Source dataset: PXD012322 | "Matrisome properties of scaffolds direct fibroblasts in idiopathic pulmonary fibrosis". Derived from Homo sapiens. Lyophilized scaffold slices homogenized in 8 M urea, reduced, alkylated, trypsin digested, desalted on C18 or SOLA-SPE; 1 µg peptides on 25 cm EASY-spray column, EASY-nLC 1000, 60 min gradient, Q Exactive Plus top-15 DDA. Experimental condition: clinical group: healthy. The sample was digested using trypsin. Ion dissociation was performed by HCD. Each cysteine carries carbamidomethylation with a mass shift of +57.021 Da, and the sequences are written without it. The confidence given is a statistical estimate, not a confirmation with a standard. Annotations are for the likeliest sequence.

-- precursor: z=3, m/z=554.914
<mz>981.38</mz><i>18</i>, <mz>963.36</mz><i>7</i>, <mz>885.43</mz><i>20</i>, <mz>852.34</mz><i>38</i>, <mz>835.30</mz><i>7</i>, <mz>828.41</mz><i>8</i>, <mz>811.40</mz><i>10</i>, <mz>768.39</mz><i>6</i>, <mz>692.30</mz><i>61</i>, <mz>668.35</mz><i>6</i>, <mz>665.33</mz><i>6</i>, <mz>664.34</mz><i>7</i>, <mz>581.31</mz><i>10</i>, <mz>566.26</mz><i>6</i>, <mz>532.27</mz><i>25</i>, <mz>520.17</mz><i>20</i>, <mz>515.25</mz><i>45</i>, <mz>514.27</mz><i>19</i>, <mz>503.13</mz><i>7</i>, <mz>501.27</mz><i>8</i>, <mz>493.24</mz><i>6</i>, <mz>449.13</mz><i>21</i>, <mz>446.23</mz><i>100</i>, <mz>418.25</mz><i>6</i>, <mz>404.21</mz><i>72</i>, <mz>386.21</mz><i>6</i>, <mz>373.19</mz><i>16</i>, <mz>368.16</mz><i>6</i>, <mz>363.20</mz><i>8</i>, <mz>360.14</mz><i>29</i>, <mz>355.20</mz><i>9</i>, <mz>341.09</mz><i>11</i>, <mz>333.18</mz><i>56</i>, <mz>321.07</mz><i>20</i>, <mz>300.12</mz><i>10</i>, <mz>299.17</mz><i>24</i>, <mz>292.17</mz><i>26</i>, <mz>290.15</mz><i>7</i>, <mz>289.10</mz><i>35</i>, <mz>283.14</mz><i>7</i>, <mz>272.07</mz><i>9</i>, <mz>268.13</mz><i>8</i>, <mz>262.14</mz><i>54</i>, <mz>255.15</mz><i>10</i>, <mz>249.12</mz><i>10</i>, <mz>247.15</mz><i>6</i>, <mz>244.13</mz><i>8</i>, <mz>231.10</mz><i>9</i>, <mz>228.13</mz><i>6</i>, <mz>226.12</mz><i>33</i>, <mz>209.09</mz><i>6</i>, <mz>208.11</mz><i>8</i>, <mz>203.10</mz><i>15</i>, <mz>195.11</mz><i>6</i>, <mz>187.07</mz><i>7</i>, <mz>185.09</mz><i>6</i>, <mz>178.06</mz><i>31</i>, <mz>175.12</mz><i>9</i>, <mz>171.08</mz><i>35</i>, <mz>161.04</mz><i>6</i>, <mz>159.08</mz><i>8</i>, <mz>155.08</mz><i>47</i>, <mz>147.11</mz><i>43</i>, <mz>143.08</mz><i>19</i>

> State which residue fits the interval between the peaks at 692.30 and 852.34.
The peaks are 160.04 apart, matching cysteine (C) with carbamidomethylation with residue mass 160.03.

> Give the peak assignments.
147.11: y1+
262.14: y2+
333.18: y3+
404.21: y4+
532.27: y5+
692.30: y6+
852.34: y7+
981.38: y8+
292.17: b2+
363.20: b3+
581.31: b5+
811.40: b7+
244.13: y2-H2O+
386.21: y4-H2O+
514.27: y5-H2O+
515.25: y5-NH3+
835.30: y7-NH3+
963.36: y8-H2O+
664.34: b6-H2O+
665.33: b6-NH3+
143.08: internal AA
159.08: internal AD-CO
187.07: internal AD
203.10: internal TE-CO
231.10: internal TE
249.12: internal FT
289.10: internal CQ
290.15: internal AAF
321.07: internal CC
360.14: internal CQA
418.25: internal KAAF
449.13: internal CCQ
520.17: internal CCQA

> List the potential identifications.
YKAAFTECCQAADK
Posterior probability: 0.99

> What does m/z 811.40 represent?
The ion b7+ gives the peak at m/z 811.40; it corresponds to the first 7 residues (YKAAFTE), charge 1+.